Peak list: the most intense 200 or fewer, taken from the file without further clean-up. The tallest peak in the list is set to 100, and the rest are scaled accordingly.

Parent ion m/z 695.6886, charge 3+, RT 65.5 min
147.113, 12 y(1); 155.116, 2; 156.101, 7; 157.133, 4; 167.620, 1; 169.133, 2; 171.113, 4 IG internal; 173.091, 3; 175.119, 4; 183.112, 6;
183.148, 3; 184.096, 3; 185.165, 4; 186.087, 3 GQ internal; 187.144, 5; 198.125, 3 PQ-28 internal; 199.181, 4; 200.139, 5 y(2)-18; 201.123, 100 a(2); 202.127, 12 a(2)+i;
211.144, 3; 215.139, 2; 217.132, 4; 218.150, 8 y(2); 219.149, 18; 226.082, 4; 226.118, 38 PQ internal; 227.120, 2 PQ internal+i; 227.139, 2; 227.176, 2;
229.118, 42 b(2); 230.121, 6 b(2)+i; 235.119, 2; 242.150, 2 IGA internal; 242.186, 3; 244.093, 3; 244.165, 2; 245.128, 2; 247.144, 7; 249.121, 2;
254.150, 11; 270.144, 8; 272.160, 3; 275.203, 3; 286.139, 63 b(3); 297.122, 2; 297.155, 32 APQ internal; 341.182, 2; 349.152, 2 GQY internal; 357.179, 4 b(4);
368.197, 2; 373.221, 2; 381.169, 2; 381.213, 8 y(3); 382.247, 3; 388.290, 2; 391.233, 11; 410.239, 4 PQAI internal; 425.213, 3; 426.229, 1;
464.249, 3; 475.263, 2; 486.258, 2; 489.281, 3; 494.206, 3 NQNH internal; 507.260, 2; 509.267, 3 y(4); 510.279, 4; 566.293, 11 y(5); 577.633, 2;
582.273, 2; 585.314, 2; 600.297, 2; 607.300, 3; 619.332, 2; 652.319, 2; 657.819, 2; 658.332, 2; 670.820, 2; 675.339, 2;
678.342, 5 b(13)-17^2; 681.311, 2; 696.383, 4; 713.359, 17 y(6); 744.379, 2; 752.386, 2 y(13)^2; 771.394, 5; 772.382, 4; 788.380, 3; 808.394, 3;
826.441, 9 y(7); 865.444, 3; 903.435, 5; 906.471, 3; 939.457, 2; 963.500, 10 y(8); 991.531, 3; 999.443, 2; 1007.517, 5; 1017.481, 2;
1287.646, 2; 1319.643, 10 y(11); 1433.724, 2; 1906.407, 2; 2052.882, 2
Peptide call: DIGAPQAINQNHLFGQYAK
Posterior probability: 0.99
Mods: none; Molecular formula: C93H141N27O28; Calculated mass: 2084.0439 Da; Precursor mass error: +0.0 ppm; Explained intensity: 63%; Observed mass: 2084.044 Da

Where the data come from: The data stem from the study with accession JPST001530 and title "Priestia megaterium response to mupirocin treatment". The analysed material came from Priestia megaterium NBRC 15308 = ATCC 14581. Conditions of this sample: strain: NBRC 15308 (ATCC 14581). The protein sample was treated with trypsin for digestion. Tandem mass spectra were obtained on Q Exactive.